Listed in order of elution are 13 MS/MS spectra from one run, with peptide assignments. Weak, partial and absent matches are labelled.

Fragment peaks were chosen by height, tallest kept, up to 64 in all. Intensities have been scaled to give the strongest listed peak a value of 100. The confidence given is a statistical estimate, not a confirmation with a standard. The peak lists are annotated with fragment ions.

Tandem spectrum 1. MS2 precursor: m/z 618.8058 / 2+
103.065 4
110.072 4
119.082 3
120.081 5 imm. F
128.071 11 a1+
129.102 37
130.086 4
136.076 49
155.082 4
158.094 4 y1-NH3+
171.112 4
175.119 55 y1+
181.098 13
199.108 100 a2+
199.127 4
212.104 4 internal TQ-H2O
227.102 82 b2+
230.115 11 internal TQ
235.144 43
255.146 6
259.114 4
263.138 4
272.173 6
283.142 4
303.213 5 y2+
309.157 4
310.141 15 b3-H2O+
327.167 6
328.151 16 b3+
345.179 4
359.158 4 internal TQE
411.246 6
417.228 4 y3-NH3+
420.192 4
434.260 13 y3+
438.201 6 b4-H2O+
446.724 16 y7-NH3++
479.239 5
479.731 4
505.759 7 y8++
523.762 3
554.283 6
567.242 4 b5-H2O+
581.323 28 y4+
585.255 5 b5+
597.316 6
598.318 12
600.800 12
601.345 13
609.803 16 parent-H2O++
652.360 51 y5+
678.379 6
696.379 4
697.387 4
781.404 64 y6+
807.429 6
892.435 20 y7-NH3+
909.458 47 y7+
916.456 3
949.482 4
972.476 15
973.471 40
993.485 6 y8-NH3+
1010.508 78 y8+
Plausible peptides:
1) (+26.02)-EATQEAFMKR (45%)

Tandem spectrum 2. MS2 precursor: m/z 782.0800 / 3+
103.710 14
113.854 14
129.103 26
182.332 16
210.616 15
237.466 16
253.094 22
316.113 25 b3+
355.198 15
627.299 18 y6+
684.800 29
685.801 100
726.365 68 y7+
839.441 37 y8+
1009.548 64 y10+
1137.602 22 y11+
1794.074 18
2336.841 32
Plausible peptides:
1) EDAELAVKHNVQGIIVSNHGGR isolated at M+1 (85%)
Bond coverage: 6 of 21
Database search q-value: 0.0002
Protein: 2-Hydroxyacid oxidase 2 (HAO2, Q9NYQ3)
Taxon: Homo sapiens

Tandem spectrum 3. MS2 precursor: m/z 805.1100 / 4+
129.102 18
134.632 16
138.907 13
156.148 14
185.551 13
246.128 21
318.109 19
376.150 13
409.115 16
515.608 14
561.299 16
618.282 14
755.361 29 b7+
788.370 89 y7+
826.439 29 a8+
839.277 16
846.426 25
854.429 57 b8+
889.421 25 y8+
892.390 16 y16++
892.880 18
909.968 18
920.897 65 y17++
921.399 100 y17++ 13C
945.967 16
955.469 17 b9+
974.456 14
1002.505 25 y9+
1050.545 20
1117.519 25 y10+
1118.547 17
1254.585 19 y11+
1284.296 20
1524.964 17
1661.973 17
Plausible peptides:
1) ESDRPVAVTM(+15.99)C(+57.02)IGPEGDMHDITPGEC(+57.02)AVR isolated at M+2 (90%)
Bond coverage: 10 of 28
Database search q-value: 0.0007
Protein: S-methylmethionine--homocysteine S-methyltransferase BHMT2 (BHMT2, Q9H2M3)
Taxon: Homo sapiens

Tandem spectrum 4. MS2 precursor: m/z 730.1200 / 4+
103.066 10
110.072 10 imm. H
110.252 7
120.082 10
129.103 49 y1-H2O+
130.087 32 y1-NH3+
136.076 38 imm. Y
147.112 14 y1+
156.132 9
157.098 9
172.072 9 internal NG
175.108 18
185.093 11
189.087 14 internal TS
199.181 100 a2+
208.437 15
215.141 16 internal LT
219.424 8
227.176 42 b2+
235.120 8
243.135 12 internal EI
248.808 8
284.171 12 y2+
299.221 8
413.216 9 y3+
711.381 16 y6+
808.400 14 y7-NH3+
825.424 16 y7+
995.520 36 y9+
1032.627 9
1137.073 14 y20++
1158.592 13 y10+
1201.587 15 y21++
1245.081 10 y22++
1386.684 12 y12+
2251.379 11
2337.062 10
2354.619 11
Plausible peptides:
1) ILTTSEDSN(+0.98)AQEIKDIYGLNGQIEHK (45%)
2) ILTTSEDSNAQEIKDIYGLNGQIEHK isolated at M+1 (30%)
3) ILTTSEDSNAQ(+0.98)EIKDIYGLNGQIEHK (10%)
Protein: Lipid droplet-associated hydrolase (LDAH, Q9H6V9)
Taxon: Homo sapiens

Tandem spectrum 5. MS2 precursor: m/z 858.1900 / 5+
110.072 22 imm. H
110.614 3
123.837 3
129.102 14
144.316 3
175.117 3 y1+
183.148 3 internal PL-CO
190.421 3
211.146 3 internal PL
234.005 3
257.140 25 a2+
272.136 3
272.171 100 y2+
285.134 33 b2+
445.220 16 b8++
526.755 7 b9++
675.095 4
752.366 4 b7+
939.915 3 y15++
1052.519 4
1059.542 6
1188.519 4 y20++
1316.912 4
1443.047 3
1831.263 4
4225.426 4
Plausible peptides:
1) HFPEAGIHYPDSTTGDGKPLATDYN(+0.98)GNC(+57.02)SLEKFYDDPR isolated at M+1 (50%)
2) HFPEAGIHYPDSTTGDGKPLATDYNGN(+0.98)C(+57.02)SLEKFYDDPR isolated at M+1 (10%)

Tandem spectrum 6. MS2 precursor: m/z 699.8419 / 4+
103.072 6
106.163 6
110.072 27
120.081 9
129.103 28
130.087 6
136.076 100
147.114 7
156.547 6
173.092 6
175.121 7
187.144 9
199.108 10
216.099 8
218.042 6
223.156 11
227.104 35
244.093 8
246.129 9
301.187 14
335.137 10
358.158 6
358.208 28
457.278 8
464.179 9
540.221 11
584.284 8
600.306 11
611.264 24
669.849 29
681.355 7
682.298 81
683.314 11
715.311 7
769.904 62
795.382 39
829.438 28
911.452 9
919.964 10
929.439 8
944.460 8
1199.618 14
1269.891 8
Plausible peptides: no reliable match

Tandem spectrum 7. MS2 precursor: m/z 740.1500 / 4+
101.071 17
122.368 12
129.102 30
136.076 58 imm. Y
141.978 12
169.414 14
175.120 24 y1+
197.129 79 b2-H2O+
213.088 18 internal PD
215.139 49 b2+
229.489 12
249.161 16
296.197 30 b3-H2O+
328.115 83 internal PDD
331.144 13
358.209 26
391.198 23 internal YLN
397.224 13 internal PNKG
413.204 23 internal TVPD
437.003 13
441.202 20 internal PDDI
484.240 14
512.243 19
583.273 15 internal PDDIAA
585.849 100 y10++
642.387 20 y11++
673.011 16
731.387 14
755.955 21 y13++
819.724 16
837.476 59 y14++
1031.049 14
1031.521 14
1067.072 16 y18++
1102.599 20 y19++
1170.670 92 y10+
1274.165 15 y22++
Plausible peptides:
1) LTVPDDIAAN(+0.98)C(+57.02)IYLNIPNKGHVLLHR (80%)

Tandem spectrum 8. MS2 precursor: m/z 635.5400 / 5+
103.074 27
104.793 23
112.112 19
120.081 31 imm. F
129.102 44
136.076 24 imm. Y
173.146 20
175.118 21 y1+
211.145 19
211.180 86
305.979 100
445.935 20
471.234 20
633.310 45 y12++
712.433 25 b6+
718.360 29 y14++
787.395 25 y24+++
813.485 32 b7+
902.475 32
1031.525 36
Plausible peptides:
1) KPLLPYTPGSDVAGVIEAVGDNASAFKKGDR isolated at M+1 (60%)

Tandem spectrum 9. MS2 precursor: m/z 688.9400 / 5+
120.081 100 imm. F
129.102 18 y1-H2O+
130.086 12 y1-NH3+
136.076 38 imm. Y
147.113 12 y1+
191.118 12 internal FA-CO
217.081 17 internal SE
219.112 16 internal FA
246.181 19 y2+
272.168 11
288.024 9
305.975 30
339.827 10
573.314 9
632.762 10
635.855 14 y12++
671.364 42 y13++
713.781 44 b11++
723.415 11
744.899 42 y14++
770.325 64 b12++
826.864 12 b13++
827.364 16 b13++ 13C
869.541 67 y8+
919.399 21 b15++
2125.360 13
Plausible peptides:
1) YSEKC(+57.02)HDFQC(+57.02)ALLANLFASEGQPGKVIEVK isolated at M+2 (80%)
2) YSEKC(+57.02)HDFQC(+57.02)ALLAN(+0.98)LFASEGQPGKVIEVK isolated at M+1 (5%)
Protein: Ester hydrolase C11orf54 (C11orf54, Q9H0W9)
Taxon: Homo sapiens

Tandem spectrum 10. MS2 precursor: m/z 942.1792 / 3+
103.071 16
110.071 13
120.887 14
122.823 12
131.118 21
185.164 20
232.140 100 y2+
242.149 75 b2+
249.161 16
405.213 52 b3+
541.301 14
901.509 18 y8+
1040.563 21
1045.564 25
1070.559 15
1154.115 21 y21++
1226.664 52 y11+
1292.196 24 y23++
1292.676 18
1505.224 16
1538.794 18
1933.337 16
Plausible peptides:
1) LQYLIDLGRVDPSQPIDLTQLVN(+0.98)GR (90%)
Bond coverage: 6 of 24
Protein: Large ribosomal subunit protein uL15m (MRPL15, Q9P015)
Taxon: Homo sapiens

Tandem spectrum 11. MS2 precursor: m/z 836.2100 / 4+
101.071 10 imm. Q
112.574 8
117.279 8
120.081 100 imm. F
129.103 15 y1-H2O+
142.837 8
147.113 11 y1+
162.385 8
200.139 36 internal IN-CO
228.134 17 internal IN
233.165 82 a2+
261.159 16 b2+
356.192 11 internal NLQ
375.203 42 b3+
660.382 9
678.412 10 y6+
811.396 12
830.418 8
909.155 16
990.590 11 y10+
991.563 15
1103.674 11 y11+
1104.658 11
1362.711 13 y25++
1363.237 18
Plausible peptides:
1) FINLQPSTLTDKWYGESQKLAAAVFSLAIK isolated at M+2 (55%)

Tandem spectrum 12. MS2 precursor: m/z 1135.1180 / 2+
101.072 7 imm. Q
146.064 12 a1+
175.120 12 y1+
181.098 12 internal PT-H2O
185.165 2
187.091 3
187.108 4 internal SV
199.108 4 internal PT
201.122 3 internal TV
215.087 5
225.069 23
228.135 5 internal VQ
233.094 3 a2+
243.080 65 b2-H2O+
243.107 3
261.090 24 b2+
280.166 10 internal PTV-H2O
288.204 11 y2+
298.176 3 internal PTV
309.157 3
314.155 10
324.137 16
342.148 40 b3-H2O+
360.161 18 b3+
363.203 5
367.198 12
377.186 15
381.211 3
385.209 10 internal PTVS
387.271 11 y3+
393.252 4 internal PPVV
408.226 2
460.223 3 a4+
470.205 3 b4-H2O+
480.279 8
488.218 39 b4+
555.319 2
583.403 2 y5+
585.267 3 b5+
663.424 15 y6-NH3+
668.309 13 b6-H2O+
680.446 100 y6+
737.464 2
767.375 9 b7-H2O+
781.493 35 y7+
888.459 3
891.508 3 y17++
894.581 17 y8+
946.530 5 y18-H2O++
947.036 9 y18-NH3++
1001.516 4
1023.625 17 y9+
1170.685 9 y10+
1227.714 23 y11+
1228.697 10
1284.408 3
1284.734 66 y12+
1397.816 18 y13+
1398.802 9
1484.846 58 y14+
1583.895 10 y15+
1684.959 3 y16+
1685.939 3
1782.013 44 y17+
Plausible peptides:
1) (+26.02)-M(+15.99)SVQPTVSLGGFEITPPVVLR (90%)
Bond coverage: 18 of 20
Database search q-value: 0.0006
Protein: Nucleophosmin (NPM1, P06748)
Taxon: Homo sapiens

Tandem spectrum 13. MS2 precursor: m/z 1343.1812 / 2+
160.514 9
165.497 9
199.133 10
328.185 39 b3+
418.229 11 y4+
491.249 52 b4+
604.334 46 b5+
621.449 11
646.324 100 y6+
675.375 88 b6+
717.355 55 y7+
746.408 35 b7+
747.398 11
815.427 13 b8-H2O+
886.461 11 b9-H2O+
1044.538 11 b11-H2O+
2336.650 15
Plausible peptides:
1) (+26.02)-TSLYLAASASAEFFADIALAPMEAAK (40%)

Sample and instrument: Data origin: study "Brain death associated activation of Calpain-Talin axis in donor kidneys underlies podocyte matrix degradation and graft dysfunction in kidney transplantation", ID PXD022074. Species of origin: Homo sapiens. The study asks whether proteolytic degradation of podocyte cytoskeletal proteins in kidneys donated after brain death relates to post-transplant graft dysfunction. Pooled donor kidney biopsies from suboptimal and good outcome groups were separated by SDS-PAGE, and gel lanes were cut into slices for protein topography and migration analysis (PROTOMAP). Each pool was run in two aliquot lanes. Experimental condition: run type: fraction series; material: kidney cortex biopsy, pooled; fraction: gel slice 16. Proteins were cut into peptides with trypsin. Instrument of acquisition: Q Exactive HF.